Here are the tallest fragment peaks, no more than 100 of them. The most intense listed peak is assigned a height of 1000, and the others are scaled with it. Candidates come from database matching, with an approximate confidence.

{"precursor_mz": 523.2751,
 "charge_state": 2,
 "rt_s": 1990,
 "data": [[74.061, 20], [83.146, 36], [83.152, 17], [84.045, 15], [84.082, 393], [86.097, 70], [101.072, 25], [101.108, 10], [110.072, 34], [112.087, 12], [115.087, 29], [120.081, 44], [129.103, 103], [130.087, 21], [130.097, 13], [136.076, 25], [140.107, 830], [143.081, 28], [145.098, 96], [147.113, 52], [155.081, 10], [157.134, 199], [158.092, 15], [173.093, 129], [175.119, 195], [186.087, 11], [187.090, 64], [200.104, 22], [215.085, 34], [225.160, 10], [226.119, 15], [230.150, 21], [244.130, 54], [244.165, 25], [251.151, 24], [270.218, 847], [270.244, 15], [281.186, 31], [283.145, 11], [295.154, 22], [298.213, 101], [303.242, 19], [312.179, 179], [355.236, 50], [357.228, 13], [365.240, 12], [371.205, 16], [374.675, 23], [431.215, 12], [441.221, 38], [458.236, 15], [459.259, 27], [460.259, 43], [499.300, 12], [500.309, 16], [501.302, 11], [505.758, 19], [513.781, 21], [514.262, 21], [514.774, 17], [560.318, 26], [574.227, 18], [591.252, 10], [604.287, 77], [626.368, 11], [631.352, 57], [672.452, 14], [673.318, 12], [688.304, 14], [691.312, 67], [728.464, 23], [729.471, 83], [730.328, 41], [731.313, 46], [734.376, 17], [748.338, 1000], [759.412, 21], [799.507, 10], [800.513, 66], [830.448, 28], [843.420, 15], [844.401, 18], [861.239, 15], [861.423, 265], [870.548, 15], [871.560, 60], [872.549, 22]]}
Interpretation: K(prop)LGSYEHR
Match probability: 0.85
PTMs: propionylation on K1 | Calculated monoisotopic mass: 1044.5352 Da | Error: +0.4 ppm | Backbone bonds with an ion: 7 of 7 | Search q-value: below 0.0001 | Order taken from the database: none
Fragment ions: 175.12 y1 | 312.18 y2 | 441.22 y3 | 604.29 y4 | 691.31 y5 | 748.34 y6 | 374.68 y6++ | 861.42 y7 | 431.22 y7++ | 298.21 b2 | 355.24 b3 | 734.38 b6 | 158.09 y1-NH3 | 295.15 y2-NH3 | 730.33 y6-H2O | 731.31 y6-NH3 | 843.42 y7-H2O | 844.40 y7-NH3 | 281.19 b2-NH3 | 157.13 a1 | 270.22 a2 | 84.05 imm(E-H2O) | 86.10 imm(L/I) | 110.07 imm(H) | 112.09 imm(R-NH3) | 136.08 imm(Y)

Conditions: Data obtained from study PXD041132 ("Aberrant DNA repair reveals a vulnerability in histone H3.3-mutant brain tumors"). Sample: Homo sapiens. Sample details: strain: U2OS; material: cells (histone gel bands from total extract). The digesting enzyme was trypsin. The instrument in this experiment was Q Exactive HF; ions were fragmented by HCD.